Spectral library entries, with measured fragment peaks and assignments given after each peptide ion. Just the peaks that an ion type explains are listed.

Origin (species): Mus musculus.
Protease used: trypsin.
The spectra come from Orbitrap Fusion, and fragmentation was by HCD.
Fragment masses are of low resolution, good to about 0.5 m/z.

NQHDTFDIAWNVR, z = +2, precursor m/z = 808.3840
157.14|15 "y1-H2O+";
175.16|28 "y1+";
215.16|13 "a2+";
226.14|15 "b2-NH3+";
243.13|21 "b2+";
256.16|15 "y2-H2O+";
362.25|13 "b3-H2O+";
380.22|17 "b3+";
478.19|10 "b4-NH3+";
486.34|9 "b8++";
495.23|14 "b4+";
574.41|15 "y4+";
645.44|29 "y5+";
687.54|100 "y11++";
758.51|37 "y6+";
799.75|48 "precursor-H2O++";
873.50|27 "y7+";
1020.58|24 "y8+";
1103.60|10 "y9-H2O+";
1121.59|40 "y9+";
1122.65|26 "y9+ iso1";
1218.59|10 "y10-H2O+";
1219.62|16 "y10-NH3+";
1220.59|8 "y10-NH3+ iso1";
1236.61|54 "y10+";
1237.60|29 "y10+ iso1";
1356.69|4 "y11-NH3+";
1373.72|26 "y11+";
1374.70|18 "y11+ iso1"
Confidence: 0.99

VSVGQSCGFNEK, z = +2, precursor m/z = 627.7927
129.10|18 "y1-H2O+";
147.11|12 "y1+";
159.09|34 "a2+";
169.09|9 "b2-H2O+";
187.12|43 "b2+";
268.18|20 "b3-H2O+";
343.19|5 "b4+";
372.24|10 "y3-H2O+";
390.20|15 "y3+";
447.88|13 "y8-H2O++";
456.89|5 "y8++";
594.40|17 "y5+";
595.52|9 "y5+ iso1";
697.32|23 "y6+";
784.39|61 "y7+";
785.35|27 "y7+ iso1";
865.45|8 "b9+";
895.43|15 "y8-NH3+";
896.38|6 "y8-NH3+ iso1";
912.40|14 "y8+";
952.41|17 "y9-NH3+";
969.45|100 "y9+";
970.44|54 "y9+ iso1";
1051.53|3 "y10-NH3+";
1068.50|26 "y10+";
1069.51|16 "y10+ iso1";
1137.46|4 "y11-H2O+";
1138.48|5 "y11-NH3+";
1155.56|15 "y11+";
1156.58|13 "y11+ iso1"
Confidence: 0.95

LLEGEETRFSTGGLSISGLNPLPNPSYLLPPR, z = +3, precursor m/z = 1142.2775
136.13|4 "Imm-Y";
175.11|6 "y1+";
185.13|8 "y3++";
199.21|9 "a2+";
227.22|7 "b2+";
369.25|75 "y3+";
370.26|14 "y3+ iso1";
413.25|3 "b4+";
471.95|8 "y8++";
482.29|8 "y4+";
577.56|27 "y10++";
595.39|5 "y5+";
633.90|5 "y11++";
682.48|18 "y12++";
689.55|10 "b13++";
739.60|14 "y13++";
746.14|8 "b14++";
758.40|6 "y6+";
780.64|31 "b15-H2O++";
789.64|13 "b15++";
837.13|9 "b16-H2O++";
880.51|12 "b17-H2O++";
909.30|12 "b18-H2O++ or b18-NH3++";
918.22|11 "b18++";
928.57|9 "b8+";
942.59|28 "y8+";
943.60|15 "y8+ iso1";
1022.68|13 "b20-H2O++";
1031.70|14 "b20++";
1056.60|8 "y9+";
1075.57|8 "b9+";
1080.36|11 "b21++";
1153.66|100 "y10+";
1154.67|67 "y10+ iso1";
1263.60|6 "b11+";
1266.82|13 "y11+";
1363.79|71 "y12+";
1364.78|48 "y12+ iso1";
1377.70|6 "b13+";
1477.81|7 "y13+";
1490.72|5 "b14+";
1491.76|3 "b14+ iso1";
1577.71|1 "b15+";
1690.84|2 "b16+";
1691.82|2 "b16+ iso1";
1734.90|1 "y16+";
1947.96|1 "b19+"
Confidence: 0.99

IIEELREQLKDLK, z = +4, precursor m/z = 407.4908
129.17|100 "y1-H2O+";
147.13|65 "y1+";
199.22|76 "a2+";
227.17|25 "b2+";
260.18|96 "y2+";
357.25|11 "y3-H2O+";
375.28|23 "y3+";
376.26|8 "y3+ iso1";
442.48|16 "b7++";
497.49|12 "b8-H2O++";
515.30|96 "y8++";
571.63|67 "y9++";
636.62|57 "y10++";
701.13|99 "y11++";
883.48|13 "b7+";
994.52|4 "b8-NH3+";
1011.57|5 "b8+";
1012.56|19 "y8-NH3+";
1013.55|14 "y8-NH3+ iso1";
1124.61|6 "b9+";
1254.77|4 "y10-NH3+";
1255.71|4 "y10-NH3+ iso1"
Confidence: 0.99